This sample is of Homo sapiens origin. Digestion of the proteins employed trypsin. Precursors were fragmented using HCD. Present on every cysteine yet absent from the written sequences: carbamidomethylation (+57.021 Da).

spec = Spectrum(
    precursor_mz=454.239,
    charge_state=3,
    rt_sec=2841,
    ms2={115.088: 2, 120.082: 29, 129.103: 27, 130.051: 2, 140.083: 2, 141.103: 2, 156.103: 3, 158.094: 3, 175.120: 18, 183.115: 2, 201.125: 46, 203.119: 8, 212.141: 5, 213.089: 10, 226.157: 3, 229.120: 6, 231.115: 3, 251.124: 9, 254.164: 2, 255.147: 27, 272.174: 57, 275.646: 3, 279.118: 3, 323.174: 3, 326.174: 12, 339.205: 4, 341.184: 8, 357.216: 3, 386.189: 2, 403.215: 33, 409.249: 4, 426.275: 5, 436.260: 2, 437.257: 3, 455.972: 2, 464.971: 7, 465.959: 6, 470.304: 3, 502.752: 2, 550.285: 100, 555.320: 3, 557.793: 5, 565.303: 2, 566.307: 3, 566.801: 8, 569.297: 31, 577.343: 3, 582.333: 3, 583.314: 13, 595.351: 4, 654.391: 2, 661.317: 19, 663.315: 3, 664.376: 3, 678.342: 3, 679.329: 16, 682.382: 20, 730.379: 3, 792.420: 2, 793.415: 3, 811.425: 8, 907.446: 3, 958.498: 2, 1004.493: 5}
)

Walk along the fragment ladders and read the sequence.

The neutral mass is 1359.695 Da for the 3+ precursor at m/z 454.239.

y series from the C-terminal end, starting value H2O + H+ (19.018):
y1 175.120: +156.102 = R
y2 272.174: +97.054 = P
y3 403.215: +131.041 = M
y4 550.285: +147.070 = F
y5 679.329: +129.044 = perhaps E
y6 792.420: +113.091 = L/I
y7 907.446: +115.026 = D
y8 1004.493: +97.047 = P
Going from the last y ion to the whole peptide (MH+): 356.21 = residues left unassigned

b ladder as read from the N-terminus, with a proton (1.007) as the base:
b2 229.120: +228.113 = a gap consistent with D + L/I, or E + V, or M + P
b3 357.216: +128.096 = K
b5 569.297: +212.081 = a gap consistent with D + P
b6 682.382: +113.085 = L/I
b7 811.425: +129.043 = perhaps E
b8 958.498: +147.073 = F
MH+ - H2O - last b ion: 384.19 = residues left unassigned

That gives <gap 228.113>KPDL<gap 129.043>FMPR; these steps do not settle the rest. Read L as L or I.

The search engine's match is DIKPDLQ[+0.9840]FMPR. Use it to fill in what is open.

DI weighs 228.111, for the gap of 228.113.
Q[+0.9840] weighs 129.043, for the gap of 129.043.
Whole peptide: calculated 1359.686 Da, measured 1359.695.

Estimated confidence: very strong, 99%
Fragment matches:
| m/z | ion |
|---|---|
| 175.12 | y1 |
| 272.17 | y2 |
| 403.22 | y3 |
| 550.29 | y4 |
| 275.65 | y4 2+ |
| 679.33 | y5 |
| 792.42 | y6 |
| 907.45 | y7 |
| 1004.49 | y8 |
| 502.75 | y8 2+ |
| 566.80 | y9 2+ |
| 229.12 | b2 |
| 357.22 | b3 |
| 569.30 | b5 |
| 682.38 | b6 |
| 811.43 | b7 |
| 958.50 | b8 |
| 158.09 | y1-NH3 |
| 254.16 | y2-H2O |
| 255.15 | y2-NH3 |
| 386.19 | y3-NH3 |
| 557.79 | y9-H2O 2+ |
| 339.21 | b3-H2O |
| 436.26 | b4-H2O |
| 664.38 | b6-H2O |
| 793.42 | b7-H2O |
| 201.13 | a2 |
| 654.39 | a6 |
| 213.09 | int(PD) |
| 226.16 | int(KP) |
| 251.12 | int(FM-CO) |
| 279.12 | int(FM) |
| 326.17 | int(PDL) |
| 341.18 | int(KPD) |
| 120.08 | F immonium |